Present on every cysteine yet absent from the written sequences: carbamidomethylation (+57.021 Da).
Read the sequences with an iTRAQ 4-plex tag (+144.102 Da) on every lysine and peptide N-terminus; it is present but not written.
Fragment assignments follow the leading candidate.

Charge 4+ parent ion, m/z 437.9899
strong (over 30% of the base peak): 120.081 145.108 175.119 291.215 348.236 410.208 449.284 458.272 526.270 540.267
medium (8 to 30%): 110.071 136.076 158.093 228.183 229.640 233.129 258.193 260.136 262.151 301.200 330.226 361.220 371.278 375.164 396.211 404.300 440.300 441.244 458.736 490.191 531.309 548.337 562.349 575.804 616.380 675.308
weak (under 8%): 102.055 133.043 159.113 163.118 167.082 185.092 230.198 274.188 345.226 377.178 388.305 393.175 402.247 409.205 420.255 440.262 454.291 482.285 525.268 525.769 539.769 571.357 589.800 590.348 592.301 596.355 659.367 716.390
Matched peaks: 175.12 (y1); 274.19 (y2); 361.22 (y3); 458.27 (y4); 229.64 (y4(2+)); 571.36 (y5); 260.14 (b1); 375.16 (b2); 490.19 (b3); 410.21 (b5(2+)); 458.74 (b6(2+)); 540.27 (b7(2+)); 589.80 (b8(2+)); 158.09 (y1-NH3); 440.26 (y4-H2O); 441.24 (y4-NH3); 136.08 (immonium Y); 145.11 (tag ion)
Assignment: DDN(+0.98)GKPYVLPSVR
Probability correct: 0.99
Monoisotopic mass: 1747.9348 Da
Mass error: -2.5 ppm
Matched intensity: 39%
Bonds covered: 11 of 12

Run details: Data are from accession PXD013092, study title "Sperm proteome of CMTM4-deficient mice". Organism: Mus musculus. The sample: material: sperm; itraq mix: Cmtm4 knockout and wild type. Digest: trypsin. The data come from Q Exactive.